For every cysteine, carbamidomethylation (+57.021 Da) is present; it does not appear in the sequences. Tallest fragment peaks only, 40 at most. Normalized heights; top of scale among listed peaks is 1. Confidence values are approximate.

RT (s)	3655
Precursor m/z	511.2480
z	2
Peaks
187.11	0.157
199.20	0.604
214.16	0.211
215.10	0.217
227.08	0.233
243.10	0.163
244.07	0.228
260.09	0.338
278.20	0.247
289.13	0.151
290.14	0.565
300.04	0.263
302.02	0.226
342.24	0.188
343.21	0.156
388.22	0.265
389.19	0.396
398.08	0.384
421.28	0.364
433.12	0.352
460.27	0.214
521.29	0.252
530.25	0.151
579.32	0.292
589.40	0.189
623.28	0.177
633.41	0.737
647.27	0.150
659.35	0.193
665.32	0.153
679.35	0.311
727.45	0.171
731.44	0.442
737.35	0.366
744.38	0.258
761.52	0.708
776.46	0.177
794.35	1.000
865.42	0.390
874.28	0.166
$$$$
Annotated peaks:
278.20  y2
421.28  y3
623.28  y5
737.35  y6
865.42  y7
433.12  y7++
530.25  b5
744.38  b7
260.09  y2-H2O
Candidate sequences: {"GVQNMAE(+14.02)MK": "90%"}
Modified residues: methylation on E7 | Monoisotopic mass: 1020.4732 Da | Precursor error: +8.0 ppm | Explained intensity: 22% | Bond coverage: 6 of 8 | Neutral mass: 1020.481 Da | Residues whose order the peaks leave open: G1-V2, M8-K9

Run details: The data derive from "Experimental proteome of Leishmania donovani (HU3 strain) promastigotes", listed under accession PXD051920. The specimen is from Leishmania donovani. Experimental condition: strain: HU3; material: promastigote cells; time: mid-logarithmic growth phase; medium: RPMI with 10% fetal bovine serum and hemin. Proteins were digested with trypsin. Which instrument? LTQ Orbitrap Velos. The fragment scans are low resolution (about ±0.5 m/z).